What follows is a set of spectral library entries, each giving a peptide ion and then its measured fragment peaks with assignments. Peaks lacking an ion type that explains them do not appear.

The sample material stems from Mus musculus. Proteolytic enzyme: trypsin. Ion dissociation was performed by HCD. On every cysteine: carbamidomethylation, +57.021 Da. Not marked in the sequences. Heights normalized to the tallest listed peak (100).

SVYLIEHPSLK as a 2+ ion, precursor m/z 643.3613
<peaks>
(110.072, 33) "Imm-H"
(129.102, 53) "y1-H2O"
(130.086, 22) "y1-NH3"
(136.076, 100) "Imm-Y"
(147.113, 40) "y1"
(159.113, 78) "a2"
(169.097, 29) "b2-H2O"
(187.108, 33) "b2"
(350.171, 40) "b3"
(444.282, 53) "y4"
(710.385, 23) "y6"
(823.466, 42) "y7"
(936.554, 25) "y8"
</peaks>
Confidence: 99%